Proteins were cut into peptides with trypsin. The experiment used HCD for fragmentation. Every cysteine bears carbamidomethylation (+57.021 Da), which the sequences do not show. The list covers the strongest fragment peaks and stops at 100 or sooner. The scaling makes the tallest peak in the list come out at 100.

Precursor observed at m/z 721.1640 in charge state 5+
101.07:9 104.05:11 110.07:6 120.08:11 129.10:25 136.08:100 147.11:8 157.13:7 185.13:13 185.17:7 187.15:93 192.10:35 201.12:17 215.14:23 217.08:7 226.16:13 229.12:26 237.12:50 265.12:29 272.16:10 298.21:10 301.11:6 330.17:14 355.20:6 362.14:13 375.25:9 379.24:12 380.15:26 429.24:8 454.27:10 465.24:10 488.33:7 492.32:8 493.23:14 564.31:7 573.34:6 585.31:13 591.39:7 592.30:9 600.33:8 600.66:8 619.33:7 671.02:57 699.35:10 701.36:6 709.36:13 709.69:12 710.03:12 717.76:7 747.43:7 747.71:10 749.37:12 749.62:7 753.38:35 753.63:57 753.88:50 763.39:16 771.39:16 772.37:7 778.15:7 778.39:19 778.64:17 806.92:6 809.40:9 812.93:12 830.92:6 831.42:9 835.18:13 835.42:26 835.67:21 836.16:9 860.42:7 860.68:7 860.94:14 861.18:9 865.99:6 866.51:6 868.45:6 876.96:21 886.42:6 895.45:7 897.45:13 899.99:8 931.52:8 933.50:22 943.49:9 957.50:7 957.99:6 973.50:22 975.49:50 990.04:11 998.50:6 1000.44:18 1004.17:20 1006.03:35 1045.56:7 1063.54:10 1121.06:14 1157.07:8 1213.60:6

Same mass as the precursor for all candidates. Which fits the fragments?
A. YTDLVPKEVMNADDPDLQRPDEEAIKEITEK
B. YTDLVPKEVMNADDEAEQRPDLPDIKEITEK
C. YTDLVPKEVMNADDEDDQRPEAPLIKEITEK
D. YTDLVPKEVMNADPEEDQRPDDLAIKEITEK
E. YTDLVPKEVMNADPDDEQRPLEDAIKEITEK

Answer: A

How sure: 99%
Annotation:
- imm(Y), 136.08
- y17^3, 671.02
- a2, 237.12
- y17^2, 1006.03
- b2, 265.12
- b3, 380.15
- y1-18, 129.10
- y26^3, 1004.17
- y20^3, 771.39
- y19^2, 1121.06
- b4, 493.23
- internal TDL, 330.17
- internal PKEVM, 585.31
- b3-18, 362.14
- y18^3, 709.36
- imm(M), 104.05
- y18^2, 1063.54
- internal PKEVMN, 699.35
- y19^3, 747.71
- b8-17^2, 465.24
- internal VPKE, 454.27
- b5, 592.30
- imm(Q), 101.07
- y21^3, 809.40
- y1, 147.11
- internal TDLV, 429.24
- y15^2, 899.99
- y15^3, 600.33
- y16^2, 957.50
- precursor-17^5, 717.76
- y6, 747.43
- b9, 1045.56
- a5, 564.31
- y5, 619.33
- internal NAD, 301.11
- internal PKE, 355.20
- y21^2, 1213.60